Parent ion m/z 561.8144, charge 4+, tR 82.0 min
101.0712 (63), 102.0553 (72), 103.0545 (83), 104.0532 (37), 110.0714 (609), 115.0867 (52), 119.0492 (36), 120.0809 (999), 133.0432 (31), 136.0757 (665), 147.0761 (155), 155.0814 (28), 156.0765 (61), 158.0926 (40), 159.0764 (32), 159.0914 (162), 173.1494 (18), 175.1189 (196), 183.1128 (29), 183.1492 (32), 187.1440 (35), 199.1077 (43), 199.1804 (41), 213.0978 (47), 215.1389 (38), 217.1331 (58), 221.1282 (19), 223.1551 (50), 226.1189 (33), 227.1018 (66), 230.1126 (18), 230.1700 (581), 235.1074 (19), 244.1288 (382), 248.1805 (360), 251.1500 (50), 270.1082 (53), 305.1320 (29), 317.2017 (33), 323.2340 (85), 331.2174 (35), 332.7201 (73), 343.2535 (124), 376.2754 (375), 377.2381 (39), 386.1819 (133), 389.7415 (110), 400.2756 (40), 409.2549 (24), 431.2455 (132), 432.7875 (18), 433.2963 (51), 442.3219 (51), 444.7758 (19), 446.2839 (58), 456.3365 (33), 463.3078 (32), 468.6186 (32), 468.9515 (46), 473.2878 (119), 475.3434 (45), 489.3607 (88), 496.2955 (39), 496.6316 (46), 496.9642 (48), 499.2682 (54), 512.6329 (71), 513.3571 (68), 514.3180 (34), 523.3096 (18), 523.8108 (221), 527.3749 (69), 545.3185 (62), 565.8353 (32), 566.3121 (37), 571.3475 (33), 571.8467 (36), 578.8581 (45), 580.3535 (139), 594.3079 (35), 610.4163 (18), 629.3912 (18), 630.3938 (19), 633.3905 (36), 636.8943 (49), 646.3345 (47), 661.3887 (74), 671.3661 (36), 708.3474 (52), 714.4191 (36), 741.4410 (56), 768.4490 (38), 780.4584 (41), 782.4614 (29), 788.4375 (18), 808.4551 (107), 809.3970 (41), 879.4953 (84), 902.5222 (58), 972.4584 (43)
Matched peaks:
110.0714: H immonium
120.0809: F immonium
136.0757: Y immonium
158.0926: y1-NH3+
175.1189: y1+
221.1282: a2+
230.1126: TGA internal
230.1700: cleaved tag
323.2340: y3++
386.1819: b3+
409.2549: y5++
444.7758: y6++
473.2878: y7++
499.2682: b4+
523.8108: y8++
571.3475: y9-H2O++
571.8467: y9-H2O++ M+1
580.3535: y9++
636.8943: y10++
646.3345: b5+
809.3970: b6+
972.4584: b7+
Best hit: TFHIFYYLLTGAGDK(tmt)LR - 99%
Intensity explained: 46%; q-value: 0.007; From protein: Myosin-9 (MYH9, A0A669EBV6); Position in protein: 270-286; Protein's organism: Oreochromis niloticus; Precursor neutral mass: 2243.228 Da; Residues whose order the peaks leave open: T1-H3, G13-D14, K15-L16

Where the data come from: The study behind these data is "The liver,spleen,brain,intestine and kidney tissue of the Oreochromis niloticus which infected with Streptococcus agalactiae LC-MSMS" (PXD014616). Sample origin: Oreochromis niloticus niloticus. Sample conditions: fraction: 10. The protease here was trypsin. Run on Q Exactive, fragmented with HCD.